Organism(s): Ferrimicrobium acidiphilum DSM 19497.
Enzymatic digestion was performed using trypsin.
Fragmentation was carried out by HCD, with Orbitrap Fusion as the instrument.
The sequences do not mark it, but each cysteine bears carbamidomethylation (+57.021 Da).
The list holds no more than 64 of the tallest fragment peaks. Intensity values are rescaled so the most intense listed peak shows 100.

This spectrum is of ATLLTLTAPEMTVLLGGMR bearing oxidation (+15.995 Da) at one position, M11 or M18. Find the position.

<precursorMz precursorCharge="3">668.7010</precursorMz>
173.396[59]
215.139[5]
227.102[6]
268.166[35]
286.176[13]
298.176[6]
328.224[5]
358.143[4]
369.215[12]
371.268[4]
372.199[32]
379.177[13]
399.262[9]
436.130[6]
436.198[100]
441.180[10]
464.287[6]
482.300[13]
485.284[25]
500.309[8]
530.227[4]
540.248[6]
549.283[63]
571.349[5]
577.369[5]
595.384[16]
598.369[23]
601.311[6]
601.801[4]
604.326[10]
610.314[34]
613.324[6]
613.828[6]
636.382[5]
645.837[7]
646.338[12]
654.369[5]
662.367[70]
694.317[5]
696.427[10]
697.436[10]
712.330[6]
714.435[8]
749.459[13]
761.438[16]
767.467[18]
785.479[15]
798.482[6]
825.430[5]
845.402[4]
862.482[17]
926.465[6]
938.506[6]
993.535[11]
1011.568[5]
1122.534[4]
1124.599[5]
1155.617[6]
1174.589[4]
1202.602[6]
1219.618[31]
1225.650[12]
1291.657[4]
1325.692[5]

Modification site M18, peptide ATLLTLTAPEMTVLLGGM[Oxidation]R. Fits M18, not M11: y_4 at 436.198, y_5 at 549.283 and y_6 at 662.367.

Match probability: 99%
Annotated peaks:
- 379.18: y_3
- 436.20: y_4
- 549.28: y_5
- 662.37: y_6
- 761.44: y_7
- 862.48: y_8
- 1219.62: y_11
- 610.31: y_11^2
- 645.84: y_12^2
- 286.18: b_3
- 399.26: b_4
- 500.31: b_5
- 714.44: b_7
- 785.48: b_8
- 1011.57: b_10
- 372.20: y_4-CH4SO
- 485.28: y_5-CH4SO
- 598.37: y_6-CH4SO
- 697.44: y_7-CH4SO
- 798.48: y_8-CH4SO
- 1155.62: y_11-CH4SO
- 1202.60: y_11-NH3
- 601.31: y_11-H2O^2
- 601.80: y_11-NH3^2
- 268.17: b_3-H2O
- 482.30: b_5-H2O
- 595.38: b_6-H2O
- 696.43: b_7-H2O
- 767.47: b_8-H2O
- 1124.60: b_11-H2O
- 1225.65: b_12-H2O
- 371.27: a_4
- 215.14: internal-TL
- 227.10: internal-PE
- 328.22: internal-TLL
- 358.14: internal-PEM